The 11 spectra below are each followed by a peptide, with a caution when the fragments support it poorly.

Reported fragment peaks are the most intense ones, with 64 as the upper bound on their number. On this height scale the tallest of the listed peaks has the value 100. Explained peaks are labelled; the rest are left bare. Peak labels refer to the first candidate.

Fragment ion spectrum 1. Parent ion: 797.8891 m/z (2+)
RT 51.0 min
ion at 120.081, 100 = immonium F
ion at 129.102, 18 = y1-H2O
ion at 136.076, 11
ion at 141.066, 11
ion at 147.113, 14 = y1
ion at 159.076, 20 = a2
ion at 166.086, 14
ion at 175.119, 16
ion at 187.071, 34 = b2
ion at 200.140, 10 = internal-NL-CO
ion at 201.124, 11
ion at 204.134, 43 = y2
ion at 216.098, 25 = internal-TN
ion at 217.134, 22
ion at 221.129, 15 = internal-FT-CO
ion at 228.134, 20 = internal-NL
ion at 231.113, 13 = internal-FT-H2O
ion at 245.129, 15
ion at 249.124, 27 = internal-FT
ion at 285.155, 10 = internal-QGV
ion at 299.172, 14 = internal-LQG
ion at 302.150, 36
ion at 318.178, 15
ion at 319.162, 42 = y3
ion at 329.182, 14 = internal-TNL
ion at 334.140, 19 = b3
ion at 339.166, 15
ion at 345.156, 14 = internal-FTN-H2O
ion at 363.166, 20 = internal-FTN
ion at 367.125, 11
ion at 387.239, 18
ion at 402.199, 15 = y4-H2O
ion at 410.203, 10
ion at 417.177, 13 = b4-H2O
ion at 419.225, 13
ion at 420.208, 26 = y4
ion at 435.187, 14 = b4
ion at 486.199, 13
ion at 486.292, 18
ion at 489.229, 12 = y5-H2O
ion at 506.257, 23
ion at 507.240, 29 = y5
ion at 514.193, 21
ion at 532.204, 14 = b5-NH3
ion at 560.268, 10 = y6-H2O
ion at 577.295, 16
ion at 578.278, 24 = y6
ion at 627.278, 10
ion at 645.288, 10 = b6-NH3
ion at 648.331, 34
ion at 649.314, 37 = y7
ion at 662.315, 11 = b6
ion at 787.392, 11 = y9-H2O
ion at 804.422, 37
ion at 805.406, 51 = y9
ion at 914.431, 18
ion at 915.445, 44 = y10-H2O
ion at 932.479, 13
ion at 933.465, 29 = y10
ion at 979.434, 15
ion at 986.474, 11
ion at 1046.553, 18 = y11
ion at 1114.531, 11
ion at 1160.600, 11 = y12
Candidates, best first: {"GEFTNLQGVAASTN[+0.9840]GK": "95%"}
Calculated monoisotopic mass: 1593.7635 Da; Precursor mass error: +0.1 ppm; Share of listed intensity explained: 65%; Organism: Homo sapiens; Order not fixed by the main ion series: G1-E2, G8-V9

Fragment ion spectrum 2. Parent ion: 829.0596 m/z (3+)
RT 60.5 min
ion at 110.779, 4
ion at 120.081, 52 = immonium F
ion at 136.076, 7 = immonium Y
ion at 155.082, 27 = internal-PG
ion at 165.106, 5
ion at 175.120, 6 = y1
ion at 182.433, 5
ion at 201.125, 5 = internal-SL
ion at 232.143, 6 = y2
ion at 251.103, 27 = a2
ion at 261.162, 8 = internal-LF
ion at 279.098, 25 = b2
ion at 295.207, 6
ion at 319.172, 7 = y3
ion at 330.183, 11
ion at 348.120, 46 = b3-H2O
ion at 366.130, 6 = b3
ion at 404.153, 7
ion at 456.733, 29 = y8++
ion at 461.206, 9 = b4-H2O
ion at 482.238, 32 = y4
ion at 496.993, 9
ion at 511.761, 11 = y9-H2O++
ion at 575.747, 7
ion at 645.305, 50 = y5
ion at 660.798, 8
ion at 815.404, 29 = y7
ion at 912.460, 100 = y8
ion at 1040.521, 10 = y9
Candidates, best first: {"DYSLFLVDTEDFQPGLYYSGR": "99%"}
Calculated monoisotopic mass: 2484.1485 Da; Precursor mass error: +3.4 ppm; Share of listed intensity explained: 89%; Organism: Homo sapiens; Order not fixed by the main ion series: D1-Y2, L4-F12, G15-L16

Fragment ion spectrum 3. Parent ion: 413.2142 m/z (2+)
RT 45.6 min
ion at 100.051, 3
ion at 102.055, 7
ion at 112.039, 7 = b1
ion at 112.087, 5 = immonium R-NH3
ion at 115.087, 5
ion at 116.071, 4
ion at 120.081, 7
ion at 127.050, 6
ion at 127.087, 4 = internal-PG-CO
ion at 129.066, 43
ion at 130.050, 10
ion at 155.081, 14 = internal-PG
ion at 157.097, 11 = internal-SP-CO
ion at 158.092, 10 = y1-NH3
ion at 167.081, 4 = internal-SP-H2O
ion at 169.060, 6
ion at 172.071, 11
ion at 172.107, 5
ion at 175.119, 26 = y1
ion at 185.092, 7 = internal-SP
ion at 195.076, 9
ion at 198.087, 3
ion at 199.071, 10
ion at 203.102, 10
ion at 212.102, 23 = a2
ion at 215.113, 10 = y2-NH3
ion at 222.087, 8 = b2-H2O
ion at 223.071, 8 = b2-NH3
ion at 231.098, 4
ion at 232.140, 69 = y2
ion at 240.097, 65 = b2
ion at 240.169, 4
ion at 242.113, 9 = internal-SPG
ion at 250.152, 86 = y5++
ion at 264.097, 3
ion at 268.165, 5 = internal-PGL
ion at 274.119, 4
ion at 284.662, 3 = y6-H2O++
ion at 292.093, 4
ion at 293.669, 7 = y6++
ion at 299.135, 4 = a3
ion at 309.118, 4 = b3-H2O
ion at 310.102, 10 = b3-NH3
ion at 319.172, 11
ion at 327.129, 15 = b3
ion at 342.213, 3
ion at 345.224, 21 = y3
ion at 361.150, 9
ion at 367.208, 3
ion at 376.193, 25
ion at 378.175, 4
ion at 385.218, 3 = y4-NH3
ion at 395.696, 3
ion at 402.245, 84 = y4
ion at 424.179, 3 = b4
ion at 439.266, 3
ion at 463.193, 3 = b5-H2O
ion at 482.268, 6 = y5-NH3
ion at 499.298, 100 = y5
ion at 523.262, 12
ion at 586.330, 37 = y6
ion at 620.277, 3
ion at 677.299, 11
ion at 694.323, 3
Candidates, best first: {"[-17.0265]-QQSPGLGR": "99%"}
Calculated monoisotopic mass: 824.4141 Da; Precursor mass error: -0.3 ppm; Share of listed intensity explained: 73%; Organism: Homo sapiens; Order not fixed by the main ion series: none

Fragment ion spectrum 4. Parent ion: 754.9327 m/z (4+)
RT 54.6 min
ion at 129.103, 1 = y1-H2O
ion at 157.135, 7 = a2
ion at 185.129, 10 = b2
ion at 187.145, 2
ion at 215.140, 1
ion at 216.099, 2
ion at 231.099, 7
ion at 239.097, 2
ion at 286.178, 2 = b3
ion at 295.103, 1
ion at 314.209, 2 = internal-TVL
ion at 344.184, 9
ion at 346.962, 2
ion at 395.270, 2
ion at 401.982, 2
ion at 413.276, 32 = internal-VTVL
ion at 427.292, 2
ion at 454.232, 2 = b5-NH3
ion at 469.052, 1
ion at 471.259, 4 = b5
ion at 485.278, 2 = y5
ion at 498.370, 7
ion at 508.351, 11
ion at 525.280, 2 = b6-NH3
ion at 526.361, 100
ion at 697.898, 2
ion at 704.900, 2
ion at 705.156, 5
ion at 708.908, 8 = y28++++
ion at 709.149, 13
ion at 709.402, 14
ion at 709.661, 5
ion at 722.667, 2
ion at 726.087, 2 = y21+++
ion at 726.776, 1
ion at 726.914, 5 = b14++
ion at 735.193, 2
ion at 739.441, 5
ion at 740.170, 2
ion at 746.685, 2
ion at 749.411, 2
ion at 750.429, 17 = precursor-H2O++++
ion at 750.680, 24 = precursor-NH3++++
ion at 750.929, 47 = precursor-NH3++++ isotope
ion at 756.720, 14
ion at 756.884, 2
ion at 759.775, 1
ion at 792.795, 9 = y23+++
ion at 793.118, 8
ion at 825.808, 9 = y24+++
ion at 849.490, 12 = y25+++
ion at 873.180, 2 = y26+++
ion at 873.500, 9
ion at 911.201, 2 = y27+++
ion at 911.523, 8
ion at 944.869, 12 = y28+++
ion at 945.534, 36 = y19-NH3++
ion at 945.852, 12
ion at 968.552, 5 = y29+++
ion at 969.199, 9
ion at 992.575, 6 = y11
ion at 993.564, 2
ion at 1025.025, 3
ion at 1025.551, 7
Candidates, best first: {"LATNAAVTVLRVDQIIM[+15.9949]AKPAGGPKPPSGK": "90%"}
Calculated monoisotopic mass: 3015.6903 Da; Precursor mass error: +3.8 ppm; Share of listed intensity explained: 48%; Organism: Homo sapiens; Order not fixed by the main ion series: T8-V9, L10-Q14, I15-K19, P20-K25, P26-K30

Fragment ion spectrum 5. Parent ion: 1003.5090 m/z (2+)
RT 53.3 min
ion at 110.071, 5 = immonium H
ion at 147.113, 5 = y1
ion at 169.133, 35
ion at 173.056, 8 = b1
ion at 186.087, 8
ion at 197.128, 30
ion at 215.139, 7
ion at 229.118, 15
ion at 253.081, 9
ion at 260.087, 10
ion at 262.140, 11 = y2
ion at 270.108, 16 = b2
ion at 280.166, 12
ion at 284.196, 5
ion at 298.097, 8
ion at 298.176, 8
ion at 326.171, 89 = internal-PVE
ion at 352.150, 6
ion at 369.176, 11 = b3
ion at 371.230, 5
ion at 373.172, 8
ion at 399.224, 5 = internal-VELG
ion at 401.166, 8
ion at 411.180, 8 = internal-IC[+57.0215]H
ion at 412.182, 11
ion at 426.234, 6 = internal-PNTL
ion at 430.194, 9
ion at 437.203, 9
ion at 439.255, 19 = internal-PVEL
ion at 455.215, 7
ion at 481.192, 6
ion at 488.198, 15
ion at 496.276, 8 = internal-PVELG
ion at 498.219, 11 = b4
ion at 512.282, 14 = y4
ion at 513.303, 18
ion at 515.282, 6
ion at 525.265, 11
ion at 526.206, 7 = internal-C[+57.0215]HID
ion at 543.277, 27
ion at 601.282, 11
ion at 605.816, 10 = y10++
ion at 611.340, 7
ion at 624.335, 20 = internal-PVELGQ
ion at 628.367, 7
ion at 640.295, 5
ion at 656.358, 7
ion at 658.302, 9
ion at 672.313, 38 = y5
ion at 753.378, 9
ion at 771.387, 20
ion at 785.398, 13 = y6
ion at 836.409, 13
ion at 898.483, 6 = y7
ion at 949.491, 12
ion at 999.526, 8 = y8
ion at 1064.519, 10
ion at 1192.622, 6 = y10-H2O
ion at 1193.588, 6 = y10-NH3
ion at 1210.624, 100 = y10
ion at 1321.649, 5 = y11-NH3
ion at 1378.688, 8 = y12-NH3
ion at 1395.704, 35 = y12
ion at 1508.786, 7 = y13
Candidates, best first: {"[+43.0058]-EPVELGQPNTLIC[+57.0215]HIDK": "99%"}
Calculated monoisotopic mass: 2004.9939 Da; Precursor mass error: +4.8 ppm; Share of listed intensity explained: 55%; Organism: Homo sapiens; Order not fixed by the main ion series: G6-Q7, P8-N9, H14-I15

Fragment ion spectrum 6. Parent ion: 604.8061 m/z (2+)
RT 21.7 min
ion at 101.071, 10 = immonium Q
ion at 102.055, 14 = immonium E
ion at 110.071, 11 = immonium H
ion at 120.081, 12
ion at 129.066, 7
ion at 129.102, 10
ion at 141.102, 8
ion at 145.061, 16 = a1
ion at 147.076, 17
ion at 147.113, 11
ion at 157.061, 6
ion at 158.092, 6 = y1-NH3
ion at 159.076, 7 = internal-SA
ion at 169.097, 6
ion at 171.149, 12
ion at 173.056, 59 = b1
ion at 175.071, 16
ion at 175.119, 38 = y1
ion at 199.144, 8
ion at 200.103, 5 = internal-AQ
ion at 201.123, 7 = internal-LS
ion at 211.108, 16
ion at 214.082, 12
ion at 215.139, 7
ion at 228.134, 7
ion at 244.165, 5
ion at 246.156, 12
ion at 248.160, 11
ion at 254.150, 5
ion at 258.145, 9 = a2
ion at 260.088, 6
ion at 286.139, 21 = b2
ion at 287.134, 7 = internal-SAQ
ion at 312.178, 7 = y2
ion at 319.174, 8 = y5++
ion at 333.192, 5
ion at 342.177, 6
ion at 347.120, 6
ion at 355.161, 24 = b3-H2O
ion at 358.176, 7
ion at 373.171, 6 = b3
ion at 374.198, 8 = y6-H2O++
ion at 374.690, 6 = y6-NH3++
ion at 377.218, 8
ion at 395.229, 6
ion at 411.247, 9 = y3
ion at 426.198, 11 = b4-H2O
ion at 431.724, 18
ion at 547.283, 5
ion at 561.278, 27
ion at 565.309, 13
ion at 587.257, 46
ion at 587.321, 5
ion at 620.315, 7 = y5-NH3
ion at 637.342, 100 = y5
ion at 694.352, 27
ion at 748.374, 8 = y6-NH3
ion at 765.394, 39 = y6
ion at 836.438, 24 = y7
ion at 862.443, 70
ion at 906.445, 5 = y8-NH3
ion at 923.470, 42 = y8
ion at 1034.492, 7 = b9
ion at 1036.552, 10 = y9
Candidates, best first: {"[+43.0058]-ELSAQPEVHR": "99%"}
Calculated monoisotopic mass: 1207.5945 Da; Precursor mass error: +2.6 ppm; Share of listed intensity explained: 55%; Organism: Homo sapiens; Order not fixed by the main ion series: P6-E7
Probably co-isolated: SSGDPAEYNLR [z=2] - 175.071: b2 | 347.120: b4 | 565.309: y4 | 694.352: y5 | 862.443: y7

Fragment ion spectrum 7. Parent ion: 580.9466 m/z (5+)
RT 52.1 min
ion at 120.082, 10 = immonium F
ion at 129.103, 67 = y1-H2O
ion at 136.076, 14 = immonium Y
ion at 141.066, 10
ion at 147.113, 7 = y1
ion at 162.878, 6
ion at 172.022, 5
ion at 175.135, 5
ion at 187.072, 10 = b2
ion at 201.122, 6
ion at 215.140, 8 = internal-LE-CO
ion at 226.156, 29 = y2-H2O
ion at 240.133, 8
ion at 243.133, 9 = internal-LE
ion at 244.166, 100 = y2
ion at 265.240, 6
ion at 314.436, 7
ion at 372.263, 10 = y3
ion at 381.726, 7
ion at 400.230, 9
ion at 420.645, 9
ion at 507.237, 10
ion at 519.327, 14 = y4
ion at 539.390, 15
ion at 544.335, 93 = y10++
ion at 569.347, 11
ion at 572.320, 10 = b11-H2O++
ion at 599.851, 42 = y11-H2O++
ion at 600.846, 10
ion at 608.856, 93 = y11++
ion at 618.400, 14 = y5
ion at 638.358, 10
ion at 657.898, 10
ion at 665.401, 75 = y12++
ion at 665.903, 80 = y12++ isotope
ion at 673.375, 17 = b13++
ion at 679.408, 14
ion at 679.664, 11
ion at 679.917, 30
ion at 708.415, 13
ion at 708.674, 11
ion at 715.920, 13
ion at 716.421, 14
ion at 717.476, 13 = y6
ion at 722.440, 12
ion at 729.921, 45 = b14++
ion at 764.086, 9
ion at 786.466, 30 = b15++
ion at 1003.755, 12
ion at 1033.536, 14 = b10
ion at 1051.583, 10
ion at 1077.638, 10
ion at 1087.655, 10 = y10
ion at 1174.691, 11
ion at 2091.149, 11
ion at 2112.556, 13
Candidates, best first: {"ADVGYKGTQLKALLILEGGQKVVFKPK": "99%"}
Calculated monoisotopic mass: 2899.6899 Da; Precursor mass error: +2.3 ppm; Share of listed intensity explained: 71%; Organism: Homo sapiens; Order not fixed by the main ion series: A1-D2, V3-L10, K11-L13, G18-K21

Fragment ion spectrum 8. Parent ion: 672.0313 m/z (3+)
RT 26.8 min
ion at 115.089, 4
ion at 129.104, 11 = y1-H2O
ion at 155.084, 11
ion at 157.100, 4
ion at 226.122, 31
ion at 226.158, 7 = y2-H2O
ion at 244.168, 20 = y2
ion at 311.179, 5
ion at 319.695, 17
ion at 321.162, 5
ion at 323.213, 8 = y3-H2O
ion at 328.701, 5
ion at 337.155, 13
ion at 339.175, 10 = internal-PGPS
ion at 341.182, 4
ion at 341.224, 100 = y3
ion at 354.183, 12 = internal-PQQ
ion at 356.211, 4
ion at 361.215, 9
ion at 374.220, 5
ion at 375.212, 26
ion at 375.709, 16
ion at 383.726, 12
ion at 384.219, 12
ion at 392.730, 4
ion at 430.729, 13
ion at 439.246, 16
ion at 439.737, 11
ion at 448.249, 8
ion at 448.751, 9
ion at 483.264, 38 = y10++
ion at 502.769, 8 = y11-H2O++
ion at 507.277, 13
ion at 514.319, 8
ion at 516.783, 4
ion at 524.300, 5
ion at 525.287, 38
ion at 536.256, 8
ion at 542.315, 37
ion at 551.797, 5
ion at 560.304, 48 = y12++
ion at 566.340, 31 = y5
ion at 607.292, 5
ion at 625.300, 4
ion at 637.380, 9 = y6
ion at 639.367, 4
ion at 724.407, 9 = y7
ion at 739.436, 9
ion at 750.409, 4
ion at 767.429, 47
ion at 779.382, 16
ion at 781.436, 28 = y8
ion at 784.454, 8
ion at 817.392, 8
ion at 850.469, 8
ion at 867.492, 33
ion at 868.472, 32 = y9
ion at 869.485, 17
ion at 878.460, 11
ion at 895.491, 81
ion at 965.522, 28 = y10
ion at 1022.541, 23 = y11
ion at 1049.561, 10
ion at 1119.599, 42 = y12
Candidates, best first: {"LLKVSPQQPGPSGSAPQPPK at M+1": "35%", "LLKVSPQ[+0.9840]QPGPSGSAPQPPK": "30%", "LLKVSPQQ[+0.9840]PGPSGSAPQPPK": "25%"}
Organism: Homo sapiens

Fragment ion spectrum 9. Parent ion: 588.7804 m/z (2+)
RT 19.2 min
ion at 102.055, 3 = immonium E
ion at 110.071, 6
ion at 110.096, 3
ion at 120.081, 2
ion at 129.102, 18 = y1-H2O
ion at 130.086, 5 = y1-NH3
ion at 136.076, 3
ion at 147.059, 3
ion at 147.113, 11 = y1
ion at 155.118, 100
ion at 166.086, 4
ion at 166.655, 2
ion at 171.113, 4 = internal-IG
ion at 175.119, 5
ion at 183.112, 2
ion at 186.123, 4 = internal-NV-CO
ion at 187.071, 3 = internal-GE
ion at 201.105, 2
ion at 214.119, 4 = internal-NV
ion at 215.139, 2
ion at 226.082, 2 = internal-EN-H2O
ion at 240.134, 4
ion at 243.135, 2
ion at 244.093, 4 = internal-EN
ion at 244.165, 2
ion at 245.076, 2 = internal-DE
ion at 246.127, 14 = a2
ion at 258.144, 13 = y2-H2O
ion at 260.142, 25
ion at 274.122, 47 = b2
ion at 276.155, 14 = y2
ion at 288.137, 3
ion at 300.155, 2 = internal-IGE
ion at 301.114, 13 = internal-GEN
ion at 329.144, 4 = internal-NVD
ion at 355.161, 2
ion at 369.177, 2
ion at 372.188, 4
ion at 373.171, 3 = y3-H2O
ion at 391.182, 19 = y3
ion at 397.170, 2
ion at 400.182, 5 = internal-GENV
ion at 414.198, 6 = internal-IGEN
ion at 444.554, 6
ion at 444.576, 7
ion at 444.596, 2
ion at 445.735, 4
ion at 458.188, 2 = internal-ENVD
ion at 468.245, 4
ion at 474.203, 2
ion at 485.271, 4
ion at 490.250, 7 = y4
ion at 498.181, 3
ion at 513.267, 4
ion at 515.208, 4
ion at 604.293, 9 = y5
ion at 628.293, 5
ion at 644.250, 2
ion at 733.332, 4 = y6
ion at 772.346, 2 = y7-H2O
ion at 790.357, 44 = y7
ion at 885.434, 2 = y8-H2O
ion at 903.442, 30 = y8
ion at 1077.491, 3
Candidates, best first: {"[+43.0058]-VMIGENVDEK": "99%"}
Calculated monoisotopic mass: 1175.5492 Da; Precursor mass error: -2.5 ppm; Share of listed intensity explained: 56%; Organism: Homo sapiens; Order not fixed by the main ion series: V1-M2

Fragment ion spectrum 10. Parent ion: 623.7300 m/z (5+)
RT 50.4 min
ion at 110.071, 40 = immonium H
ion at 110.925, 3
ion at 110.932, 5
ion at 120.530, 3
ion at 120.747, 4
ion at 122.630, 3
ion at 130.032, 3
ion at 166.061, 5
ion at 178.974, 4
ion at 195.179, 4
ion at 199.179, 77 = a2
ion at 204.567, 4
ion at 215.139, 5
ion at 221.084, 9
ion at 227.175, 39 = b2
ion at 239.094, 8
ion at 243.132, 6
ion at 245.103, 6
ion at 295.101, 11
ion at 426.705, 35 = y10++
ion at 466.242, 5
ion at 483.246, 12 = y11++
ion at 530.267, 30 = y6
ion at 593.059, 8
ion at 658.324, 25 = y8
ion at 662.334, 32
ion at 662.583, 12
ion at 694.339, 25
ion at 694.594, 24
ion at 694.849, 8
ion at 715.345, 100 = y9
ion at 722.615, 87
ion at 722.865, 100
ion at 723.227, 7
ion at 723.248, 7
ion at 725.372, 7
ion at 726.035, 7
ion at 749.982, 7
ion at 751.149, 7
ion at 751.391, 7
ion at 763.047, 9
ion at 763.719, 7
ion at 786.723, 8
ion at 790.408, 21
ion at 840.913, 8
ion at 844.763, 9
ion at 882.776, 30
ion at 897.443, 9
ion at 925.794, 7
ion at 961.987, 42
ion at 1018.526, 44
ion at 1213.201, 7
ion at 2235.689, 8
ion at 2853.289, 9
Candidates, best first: {"LLLENYEEYAARARLLTEIHGGAGGPSGR at M+1": "60%", "something unlisted": "40%"}

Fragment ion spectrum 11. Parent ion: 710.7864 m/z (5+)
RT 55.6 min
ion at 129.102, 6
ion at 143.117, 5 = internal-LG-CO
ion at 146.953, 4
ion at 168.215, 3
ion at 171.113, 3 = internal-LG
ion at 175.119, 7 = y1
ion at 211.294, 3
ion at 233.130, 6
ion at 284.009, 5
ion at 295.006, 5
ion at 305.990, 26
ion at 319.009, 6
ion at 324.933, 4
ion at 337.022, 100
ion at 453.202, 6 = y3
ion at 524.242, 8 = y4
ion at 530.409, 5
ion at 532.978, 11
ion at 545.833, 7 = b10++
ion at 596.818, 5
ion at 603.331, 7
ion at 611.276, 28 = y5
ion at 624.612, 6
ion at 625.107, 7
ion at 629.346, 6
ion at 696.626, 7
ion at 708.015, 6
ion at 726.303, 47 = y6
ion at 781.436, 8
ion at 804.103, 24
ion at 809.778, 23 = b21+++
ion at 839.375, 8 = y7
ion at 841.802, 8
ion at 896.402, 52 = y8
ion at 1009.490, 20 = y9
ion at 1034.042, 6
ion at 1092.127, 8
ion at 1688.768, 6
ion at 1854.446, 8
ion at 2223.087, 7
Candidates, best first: {"VKVEHVVSVLEKKYPYVEVNSILGIDSAYDR at M+1": "85%", "something unlisted": "15%"}
Calculated monoisotopic mass: 3547.8926 Da; Share of listed intensity explained: 42%; Organism: Homo sapiens; Order not fixed by the main ion series: V1-L10, E11-S21, Y29-D30

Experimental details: Organism: Homo sapiens. Digestion: trypsin. Fragmentation was done with HCD.